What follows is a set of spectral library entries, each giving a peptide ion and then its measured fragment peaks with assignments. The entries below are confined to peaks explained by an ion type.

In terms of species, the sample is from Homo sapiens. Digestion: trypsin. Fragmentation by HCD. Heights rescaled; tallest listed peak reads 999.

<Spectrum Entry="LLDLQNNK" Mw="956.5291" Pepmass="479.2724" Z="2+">
<m_z>84.045 84.081 86.097 87.056 88.040 101.071 129.102 130.086 147.113 199.181 201.123 227.175 229.119 243.109 261.156 342.203 358.173 375.199 485.247 486.229 503.257 616.342 731.368 844.450</m_z>
<abundance>42 127 999 19 18 47 100 30 36 227 25 29 26 10 18 19 13 36 13 17 16 29 98 20</abundance>
<assignment>"imm(Q-NH3)" "imm(K-NH3)" "imm(L/I)" "imm(N)" "imm(D)" "imm(Q)" "y1-H2O" "y1-NH3" "y1" "a2" "LD-CO internal" "b2" "LD internal" "QN internal" "y2" "b3" "y3-NH3" "y3" "y4-H2O" "y4-NH3" "y4" "y5" "y6" "y7"</assignment>
</Spectrum>
Match probability: 0.99